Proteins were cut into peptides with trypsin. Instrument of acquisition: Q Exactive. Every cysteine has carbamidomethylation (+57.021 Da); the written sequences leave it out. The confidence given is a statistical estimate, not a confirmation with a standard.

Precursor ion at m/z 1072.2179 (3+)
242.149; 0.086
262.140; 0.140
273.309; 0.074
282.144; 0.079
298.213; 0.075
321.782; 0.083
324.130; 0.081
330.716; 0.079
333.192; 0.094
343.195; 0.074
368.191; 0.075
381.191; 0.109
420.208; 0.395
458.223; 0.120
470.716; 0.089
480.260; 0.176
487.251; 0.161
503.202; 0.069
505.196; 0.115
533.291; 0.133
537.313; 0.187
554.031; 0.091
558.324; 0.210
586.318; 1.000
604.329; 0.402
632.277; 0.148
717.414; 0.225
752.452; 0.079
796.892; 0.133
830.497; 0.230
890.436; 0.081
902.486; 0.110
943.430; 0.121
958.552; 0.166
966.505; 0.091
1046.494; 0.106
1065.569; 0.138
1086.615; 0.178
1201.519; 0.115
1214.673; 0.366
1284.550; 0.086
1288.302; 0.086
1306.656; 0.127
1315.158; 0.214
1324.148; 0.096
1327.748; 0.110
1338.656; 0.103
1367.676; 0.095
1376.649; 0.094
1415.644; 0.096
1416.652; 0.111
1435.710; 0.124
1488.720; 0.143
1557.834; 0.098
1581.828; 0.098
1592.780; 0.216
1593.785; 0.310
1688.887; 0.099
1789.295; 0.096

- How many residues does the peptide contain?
  A total of 29 residues.

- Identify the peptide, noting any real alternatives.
  KSEAAVPPWVGYNEEETIQQQILALSADK - 99%

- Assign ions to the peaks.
  262.14: y2 | 420.21: y4 | 533.29: y5 | 604.33: y6 | 717.41: y7 | 830.50: y8 | 958.55: y9 | 1086.62: y10 | 1214.67: y11 | 1327.75: y12 | 1557.83: y14 | 1315.16: y23(2+) | 487.25: b5 | 586.32: b6 | 966.51: b9 | 1065.57: b10 | 1306.66: y23-NH3(2+) | 558.32: a6 | 242.15: internal IQ | 298.21: internal ILA | 343.20: internal TIQ | 381.19: internal PPW | 480.26: internal VPPW

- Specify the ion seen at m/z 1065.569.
  m/z 1065.569 is due to b10, that is, the first 10 residues (KSEAAVPPWV), charge 1+.

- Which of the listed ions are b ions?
  b5, b6, b9 and b10.